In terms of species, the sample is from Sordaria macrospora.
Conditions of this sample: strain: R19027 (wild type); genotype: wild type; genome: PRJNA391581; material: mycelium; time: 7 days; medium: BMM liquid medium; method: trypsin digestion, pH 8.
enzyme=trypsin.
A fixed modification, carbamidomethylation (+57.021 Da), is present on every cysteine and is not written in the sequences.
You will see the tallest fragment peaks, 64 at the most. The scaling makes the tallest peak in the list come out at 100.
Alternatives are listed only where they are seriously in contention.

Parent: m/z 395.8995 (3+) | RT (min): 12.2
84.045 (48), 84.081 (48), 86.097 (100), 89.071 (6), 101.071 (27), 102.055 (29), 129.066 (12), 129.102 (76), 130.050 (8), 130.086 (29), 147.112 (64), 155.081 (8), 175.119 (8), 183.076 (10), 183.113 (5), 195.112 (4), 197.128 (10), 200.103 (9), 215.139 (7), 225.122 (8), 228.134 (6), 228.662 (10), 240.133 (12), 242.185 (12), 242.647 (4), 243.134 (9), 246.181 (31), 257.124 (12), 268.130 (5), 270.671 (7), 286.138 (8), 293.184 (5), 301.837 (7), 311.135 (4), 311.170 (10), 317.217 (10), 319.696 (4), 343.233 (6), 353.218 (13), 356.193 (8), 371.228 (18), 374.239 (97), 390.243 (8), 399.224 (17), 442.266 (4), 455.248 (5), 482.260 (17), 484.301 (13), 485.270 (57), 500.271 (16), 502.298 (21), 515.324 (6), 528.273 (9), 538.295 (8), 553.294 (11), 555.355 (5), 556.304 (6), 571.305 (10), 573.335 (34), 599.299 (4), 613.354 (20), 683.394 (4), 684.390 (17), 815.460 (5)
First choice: LKELEAQGAVK
Probability correct: 0.95
Theoretical neutral mass: 1184.6765 Da; Cleavages seen: 8 of 10; Protein's organism: Sordaria macrospora
Identified fragments: {"86.097": "imm(L/I)", "374.239": "y4", "129.102": "y1-H2O", "147.112": "y1", "485.270": "y5-NH3", "84.045": "imm(E-H2O)", "84.081": "imm(K-NH3)", "573.335": "y6", "246.181": "y2", "130.086": "y1-NH3", "102.055": "imm(E)", "101.071": "imm(Q)", "502.298": "y5", "613.354": "b5", "371.228": "b3", "684.390": "b6", "399.224": "y8-H2O^2+", "500.271": "internal KELE", "353.218": "b3-H2O", "129.066": "internal GA", "257.124": "internal AQG", "242.185": "b2", "317.217": "y3", "200.103": "internal AQ", "243.134": "internal EL", "356.193": "internal QGAV", "225.122": "internal EL-H2O", "215.139": "internal EL-CO", "343.233": "a3", "556.304": "y6-NH3", "228.134": "internal GAV", "815.460": "y8"}